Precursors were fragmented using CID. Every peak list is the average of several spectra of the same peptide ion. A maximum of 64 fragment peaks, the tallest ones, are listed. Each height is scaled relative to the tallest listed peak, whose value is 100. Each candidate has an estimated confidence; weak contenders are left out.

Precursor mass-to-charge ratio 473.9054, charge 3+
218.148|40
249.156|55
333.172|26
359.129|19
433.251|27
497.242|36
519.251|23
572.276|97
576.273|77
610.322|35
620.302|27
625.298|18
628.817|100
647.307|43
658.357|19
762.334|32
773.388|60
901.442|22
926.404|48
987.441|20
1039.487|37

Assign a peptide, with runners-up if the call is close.
YIRPQDAGWDAK - 0.99

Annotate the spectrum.
218.148 [y2], 333.172 [y3], 519.251 [y4], 576.273 [y5], 647.307 [y6], 762.334 [y7], 987.441 [y9], 572.276 [y10++], 628.817 [y11++], 433.251 [b3], 658.357 [b5], 773.388 [b6], 901.442 [b8], 620.302 [y11-NH3++], 249.156 [a2], 359.129 [internal-GWD], 497.242 [internal-RPQD]

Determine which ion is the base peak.
m/z 628.817 is labelled y11++, which refers to the last 11 residues (IRPQDAGWDAK), charge 2+.

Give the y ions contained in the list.
y2, y3, y4, y5, y6, y7, y9, y10 and y11.